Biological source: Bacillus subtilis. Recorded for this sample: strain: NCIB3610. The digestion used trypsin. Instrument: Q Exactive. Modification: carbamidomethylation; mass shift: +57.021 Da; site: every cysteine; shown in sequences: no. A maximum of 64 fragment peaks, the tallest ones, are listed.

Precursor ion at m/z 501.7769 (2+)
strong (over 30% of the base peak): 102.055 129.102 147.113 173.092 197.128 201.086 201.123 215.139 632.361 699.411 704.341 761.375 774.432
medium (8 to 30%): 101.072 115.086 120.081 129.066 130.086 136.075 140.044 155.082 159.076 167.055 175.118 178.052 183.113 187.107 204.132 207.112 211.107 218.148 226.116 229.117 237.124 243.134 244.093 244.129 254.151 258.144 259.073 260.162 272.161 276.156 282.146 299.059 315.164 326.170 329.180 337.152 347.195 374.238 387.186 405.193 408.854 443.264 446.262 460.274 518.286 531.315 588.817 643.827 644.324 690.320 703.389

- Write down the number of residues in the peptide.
  Residue count: 10.

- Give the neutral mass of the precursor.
  1001.539 Da = 2 × (m/z − 1.00728).

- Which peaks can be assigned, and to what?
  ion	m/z
a1	102.055
y1-H2O	129.102
y1-NH3	130.086
y1	147.113
a2	201.123
b2-H2O	211.107
y2	218.148
int. AAT-H2O	226.116
b2	229.117
int. AAT	244.129
a3	272.161
b3-H2O	282.146
int. AATA	315.164
y3-H2O	329.180
y3	347.195
y4	460.274
y5	531.315
y6	632.361
y7	703.389
y8	774.432

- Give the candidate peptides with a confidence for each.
  * EVAATAIEAK	high